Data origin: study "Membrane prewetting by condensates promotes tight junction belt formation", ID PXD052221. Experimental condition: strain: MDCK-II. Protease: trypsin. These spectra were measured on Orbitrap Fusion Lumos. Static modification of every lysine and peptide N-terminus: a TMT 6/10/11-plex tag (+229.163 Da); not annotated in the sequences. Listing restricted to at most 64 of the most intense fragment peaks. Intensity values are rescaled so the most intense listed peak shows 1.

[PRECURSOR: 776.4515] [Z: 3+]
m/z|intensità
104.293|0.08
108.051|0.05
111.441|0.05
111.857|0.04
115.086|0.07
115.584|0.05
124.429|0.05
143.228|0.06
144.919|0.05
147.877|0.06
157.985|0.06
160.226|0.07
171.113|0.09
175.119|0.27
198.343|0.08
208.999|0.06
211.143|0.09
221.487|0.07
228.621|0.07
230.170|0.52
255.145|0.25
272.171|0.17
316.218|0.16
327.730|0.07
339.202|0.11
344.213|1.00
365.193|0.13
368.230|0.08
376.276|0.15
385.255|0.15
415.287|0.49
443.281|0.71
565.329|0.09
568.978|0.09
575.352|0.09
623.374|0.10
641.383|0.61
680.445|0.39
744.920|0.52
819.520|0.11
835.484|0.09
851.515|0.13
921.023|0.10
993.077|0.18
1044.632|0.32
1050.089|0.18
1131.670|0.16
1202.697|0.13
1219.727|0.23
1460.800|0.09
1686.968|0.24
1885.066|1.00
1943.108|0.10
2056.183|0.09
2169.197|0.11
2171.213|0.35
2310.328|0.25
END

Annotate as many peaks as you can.
  175.119 y1
  272.171 y2
  385.255 y3
  680.445 y6
  1219.727 y11
  1686.968 y15
  1885.066 y17
  344.213 b1
  443.281 b2
  641.383 b4
  851.515 b6
  1943.108 b16
  2056.183 b17
  255.145 y2-NH3
  368.230 y3-NH3
  819.520 y7-NH3
  1044.632 y9-NH3
  1131.670 y10-NH3
  1202.697 y11-NH3
  835.484 y15-NH3++
  623.374 b4-H2O
  316.218 a1
  415.287 a2
  211.143 int PL
  339.202 int PLQ
  230.170 cleaved tag

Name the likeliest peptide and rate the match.
NVPTPLQEASPQRPVVLPR, probability 99%

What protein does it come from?
SH3 and PX domain-containing protein 2B (SH3PXD2B, A0A8C0PQ93), residues 763 to 781.

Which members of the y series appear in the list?
y1, y2, y3, y6, y11, y15 and y17.

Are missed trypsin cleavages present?
None present.

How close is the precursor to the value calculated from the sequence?
The mass error is +0.1 ppm, as the calculated m/z is 776.4514.